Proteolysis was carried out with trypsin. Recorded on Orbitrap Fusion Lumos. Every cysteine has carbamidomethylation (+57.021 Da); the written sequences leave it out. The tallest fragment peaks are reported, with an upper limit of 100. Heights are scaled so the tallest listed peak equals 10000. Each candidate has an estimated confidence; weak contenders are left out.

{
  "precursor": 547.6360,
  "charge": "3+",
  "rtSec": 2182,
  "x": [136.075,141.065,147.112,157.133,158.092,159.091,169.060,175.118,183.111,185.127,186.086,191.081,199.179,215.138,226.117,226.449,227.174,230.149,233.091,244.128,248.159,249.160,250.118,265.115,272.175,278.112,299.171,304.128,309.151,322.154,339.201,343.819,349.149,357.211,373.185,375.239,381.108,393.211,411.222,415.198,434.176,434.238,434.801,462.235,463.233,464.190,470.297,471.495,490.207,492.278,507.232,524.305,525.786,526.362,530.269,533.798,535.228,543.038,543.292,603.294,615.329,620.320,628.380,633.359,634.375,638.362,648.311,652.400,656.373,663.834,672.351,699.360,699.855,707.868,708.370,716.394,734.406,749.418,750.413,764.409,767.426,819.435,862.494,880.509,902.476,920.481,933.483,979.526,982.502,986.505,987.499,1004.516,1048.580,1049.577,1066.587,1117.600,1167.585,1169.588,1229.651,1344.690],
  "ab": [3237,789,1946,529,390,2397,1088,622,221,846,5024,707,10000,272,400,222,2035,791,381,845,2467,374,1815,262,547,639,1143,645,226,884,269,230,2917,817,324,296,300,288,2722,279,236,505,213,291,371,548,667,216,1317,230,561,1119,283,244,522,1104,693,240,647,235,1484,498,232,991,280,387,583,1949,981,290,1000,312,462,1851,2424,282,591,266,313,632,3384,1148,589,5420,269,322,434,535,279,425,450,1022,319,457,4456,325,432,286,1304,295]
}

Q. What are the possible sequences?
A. IIANYWLDKIYTK
P(correct): 0.99
Runners-up: none found

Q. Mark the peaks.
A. immonium Y at 136.075 | y1 at 147.112 | internal IA-CO at 157.133 | internal AN-CO at 158.092 | immonium W at 159.091 | internal IA at 185.127 | internal AN at 186.086 | a2 at 199.179 | b2 at 227.174 | y2-H2O at 230.149 | internal DK at 244.128 | y2 at 248.159 | internal NY-CO at 250.118 | internal YT at 265.115 | internal NY at 278.112 | internal IAN at 299.171 | internal ANY at 349.149 | internal LDK at 357.211 | y3-H2O at 393.211 | y3 at 411.222 | internal WLD at 415.198 | internal IANY at 462.235 | internal YWL at 463.233 | internal NYW at 464.190 | internal LDKI at 470.297 | y4 at 524.305 | y8++ at 533.798 | internal ANYW at 535.228 | internal WLDK at 543.292 | y9++ at 615.329 | y5 at 652.400 | y10-NH3++ at 663.834 | y10++ at 672.351 | y11-NH3++ at 699.360 | y11-NH3++ M+1 at 699.855 | y11++ at 707.868 | y11++ M+1 at 708.370 | y6-H2O at 749.418 | y12++ at 764.409 | y6 at 767.426 | y7-H2O at 862.494 | y7 at 880.509 | y8-H2O at 1048.580 | y8 at 1066.587 | b9 at 1117.600 | y9 at 1229.651

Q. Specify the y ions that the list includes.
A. y1, y2, y3, y4, y5, y6, y7, y8, y9, y10, y11 and y12.